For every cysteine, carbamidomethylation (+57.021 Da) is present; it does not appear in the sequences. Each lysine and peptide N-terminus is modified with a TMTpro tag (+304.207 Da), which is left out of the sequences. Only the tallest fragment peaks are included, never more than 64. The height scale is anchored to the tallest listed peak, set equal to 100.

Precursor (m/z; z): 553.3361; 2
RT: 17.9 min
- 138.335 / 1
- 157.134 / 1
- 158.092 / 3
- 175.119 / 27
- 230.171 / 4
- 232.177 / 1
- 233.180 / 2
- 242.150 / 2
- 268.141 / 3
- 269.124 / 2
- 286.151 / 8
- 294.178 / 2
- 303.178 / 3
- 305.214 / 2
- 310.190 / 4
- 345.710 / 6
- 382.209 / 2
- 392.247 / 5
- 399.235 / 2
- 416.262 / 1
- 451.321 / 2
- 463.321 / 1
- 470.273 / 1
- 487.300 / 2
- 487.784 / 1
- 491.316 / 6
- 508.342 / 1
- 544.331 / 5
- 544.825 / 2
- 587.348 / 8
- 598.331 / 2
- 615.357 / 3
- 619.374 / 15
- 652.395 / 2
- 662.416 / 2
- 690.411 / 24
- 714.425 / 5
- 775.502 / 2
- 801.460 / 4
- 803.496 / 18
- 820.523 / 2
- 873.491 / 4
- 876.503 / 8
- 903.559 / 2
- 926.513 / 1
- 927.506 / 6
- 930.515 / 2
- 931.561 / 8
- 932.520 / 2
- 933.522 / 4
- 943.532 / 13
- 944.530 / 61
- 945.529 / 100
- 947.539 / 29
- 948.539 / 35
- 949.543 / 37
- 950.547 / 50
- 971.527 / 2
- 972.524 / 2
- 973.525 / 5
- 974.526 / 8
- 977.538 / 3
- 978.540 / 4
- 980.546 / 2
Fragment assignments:
m/z 175.119: y1 +R
m/z 303.178: y2 +Q
m/z 416.262: y3 +L
m/z 487.300: y4 +A
m/z 615.357: y5 +Q
m/z 714.425: y6 +V
m/z 392.247: b1 +S
m/z 491.316: b2 +V
m/z 619.374: b3 +Q
m/z 690.411: b4 +A
m/z 803.496: b5 +L
m/z 931.561: b6 +Q
m/z 158.092: y1-NH3
m/z 286.151: y2-NH3
m/z 399.235: y3-NH3
m/z 470.273: y4-NH3
m/z 598.331: y5-NH3
m/z 463.321: a2
m/z 662.416: a4
m/z 775.502: a5
m/z 903.559: a6
m/z 544.331: parent-H2O++
m/z 544.825: parent-NH3++
m/z 305.214: cleaved tag
Interpretation: SVQALQR (very high)
Modified residues: only the fixed ones
Molecular formula: C41[13C]7H85N13[15N]2O14
Calculated monoisotopic mass: 1104.6576 Da
Error: +0.0 ppm
Share of listed intensity explained: 26%
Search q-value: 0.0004
Residues the ladder does not order: none

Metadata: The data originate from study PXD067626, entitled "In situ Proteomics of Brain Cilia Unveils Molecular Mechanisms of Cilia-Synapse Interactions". Organism: Mus musculus. Digestion enzyme: trypsin. Peptides were fragmented with HCD.